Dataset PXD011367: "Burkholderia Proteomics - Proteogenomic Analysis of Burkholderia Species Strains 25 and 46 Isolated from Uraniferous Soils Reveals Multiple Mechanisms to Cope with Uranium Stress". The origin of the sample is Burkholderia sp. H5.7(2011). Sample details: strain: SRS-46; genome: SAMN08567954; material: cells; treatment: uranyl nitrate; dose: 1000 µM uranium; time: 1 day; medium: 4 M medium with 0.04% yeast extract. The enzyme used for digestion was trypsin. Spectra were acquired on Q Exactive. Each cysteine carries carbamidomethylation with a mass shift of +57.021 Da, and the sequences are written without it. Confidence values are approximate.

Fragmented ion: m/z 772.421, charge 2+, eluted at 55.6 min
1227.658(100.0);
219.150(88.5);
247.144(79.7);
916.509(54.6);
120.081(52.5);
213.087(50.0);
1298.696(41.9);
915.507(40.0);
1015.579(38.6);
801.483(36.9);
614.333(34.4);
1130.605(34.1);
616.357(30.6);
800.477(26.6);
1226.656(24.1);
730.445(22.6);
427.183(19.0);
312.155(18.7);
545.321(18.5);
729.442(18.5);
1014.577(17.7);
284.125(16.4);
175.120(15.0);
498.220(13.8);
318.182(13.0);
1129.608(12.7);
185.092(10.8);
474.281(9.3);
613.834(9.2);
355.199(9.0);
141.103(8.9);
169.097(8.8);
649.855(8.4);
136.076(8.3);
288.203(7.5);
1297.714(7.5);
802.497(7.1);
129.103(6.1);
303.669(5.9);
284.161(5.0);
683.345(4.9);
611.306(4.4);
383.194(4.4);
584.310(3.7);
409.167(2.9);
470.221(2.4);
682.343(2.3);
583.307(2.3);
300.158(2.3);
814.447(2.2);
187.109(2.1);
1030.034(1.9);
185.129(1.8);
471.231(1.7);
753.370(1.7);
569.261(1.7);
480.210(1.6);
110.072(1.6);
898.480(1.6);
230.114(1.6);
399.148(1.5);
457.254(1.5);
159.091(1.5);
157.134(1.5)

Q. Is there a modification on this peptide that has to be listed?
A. No, none.

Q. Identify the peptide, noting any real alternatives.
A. FVAPDVDALAAWLR
Certainty: 99%
Next best: none in contention

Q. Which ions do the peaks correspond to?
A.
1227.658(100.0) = n/a;
219.150(88.5) = a2+;
247.144(79.7) = b2+;
916.509(54.6) = n/a;
120.081(52.5) = imm(F);
213.087(50.0) = internal PD;
1298.696(41.9) = n/a;
915.507(40.0) = y8+;
1015.579(38.6) = n/a;
801.483(36.9) = n/a;
614.333(34.4) = n/a;
1130.605(34.1) = n/a;
616.357(30.6) = y5+;
800.477(26.6) = y7+;
1226.656(24.1) = y11+;
730.445(22.6) = n/a;
427.183(19.0) = internal PDVD;
312.155(18.7) = internal PDV;
545.321(18.5) = y4+;
729.442(18.5) = y6+;
1014.577(17.7) = y9+;
284.125(16.4) = internal APD;
175.120(15.0) = y1+;
498.220(13.8) = internal PDVDA;
318.182(13.0) = b3+;
1129.608(12.7) = y10+;
185.092(10.8) = internal PD-CO;
474.281(9.3) = y3+;
613.834(9.2) = y11++;
355.199(9.0) = n/a;
141.103(8.9) = internal AP-CO;
169.097(8.8) = internal AP;
649.855(8.4) = n/a;
136.076(8.3) = n/a;
288.203(7.5) = y2+;
1297.714(7.5) = n/a;
802.497(7.1) = n/a;
129.103(6.1) = n/a;
303.669(5.9) = n/a;
284.161(5.0) = n/a;
683.345(4.9) = n/a;
611.306(4.4) = internal PDVDAL;
383.194(4.4) = internal VAPD;
584.310(3.7) = n/a;
409.167(2.9) = n/a;
470.221(2.4) = n/a;
682.343(2.3) = n/a;
583.307(2.3) = n/a;
300.158(2.3) = internal DAL;
814.447(2.2) = n/a;
187.109(2.1) = n/a;
1030.034(1.9) = n/a;
185.129(1.8) = internal AL;
471.231(1.7) = n/a;
753.370(1.7) = n/a;
569.261(1.7) = n/a;
480.210(1.6) = n/a;
110.072(1.6) = n/a;
898.480(1.6) = y8-NH3+;
230.114(1.6) = n/a;
399.148(1.5) = n/a;
457.254(1.5) = y3-NH3+;
159.091(1.5) = imm(W);
157.134(1.5) = internal AL-CO